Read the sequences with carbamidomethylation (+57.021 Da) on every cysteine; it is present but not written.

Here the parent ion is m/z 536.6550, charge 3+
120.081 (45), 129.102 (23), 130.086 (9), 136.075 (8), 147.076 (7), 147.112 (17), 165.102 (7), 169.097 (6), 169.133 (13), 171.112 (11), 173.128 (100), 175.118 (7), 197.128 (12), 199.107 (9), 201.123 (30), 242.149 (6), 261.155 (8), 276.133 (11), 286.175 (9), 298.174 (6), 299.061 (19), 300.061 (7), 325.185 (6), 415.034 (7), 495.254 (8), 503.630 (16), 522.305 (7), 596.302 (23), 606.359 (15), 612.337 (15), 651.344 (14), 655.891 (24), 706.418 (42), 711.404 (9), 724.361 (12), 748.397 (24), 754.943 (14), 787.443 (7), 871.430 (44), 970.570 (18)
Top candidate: VPTVLQPLRDQTIK (0.90)
Modified residues: none
Formula: C72H126N20O21
Calculated mass: 1606.9406 Da
Mass error: +1.6 ppm
Share of listed intensity explained: 31%
Precursor neutral mass: 1606.943 Da
Ion assignments:
120.081 45 unknown
129.102 23 y1-H2O
130.086 9 y1-NH3
136.075 8 unknown
147.076 7 unknown
147.112 17 y1
165.102 7 unknown
169.097 6 unknown
169.133 13 a2
171.112 11 unknown
173.128 100 unknown
175.118 7 unknown
197.128 12 b2
199.107 9 unknown
201.123 30 unknown
242.149 6 unknown
261.155 8 unknown
276.133 11 unknown
286.175 9 unknown
298.174 6 b3
299.061 19 unknown
300.061 7 unknown
325.185 6 unknown
415.034 7 unknown
495.254 8 unknown
503.630 16 y13³⁺
522.305 7 unknown
596.302 23 unknown
606.359 15 y10²⁺
612.337 15 unknown
651.344 14 unknown
655.891 24 y11²⁺
706.418 42 y12²⁺
711.404 9 unknown
724.361 12 unknown
748.397 24 unknown
754.943 14 y13²⁺
787.443 7 unknown
871.430 44 unknown
970.570 18 y8
Likely also present: SIFQTSFNK [z=2] - 201.123 (b2), 261.155 (y2), 495.254 (y4), 596.302 (y5), 724.361 (y6), 871.430 (y7)

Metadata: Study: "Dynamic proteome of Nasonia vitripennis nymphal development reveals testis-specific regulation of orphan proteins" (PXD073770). Organism: Nasonia vitripennis. The sample was digested using trypsin. Instrument: Q Exactive HF.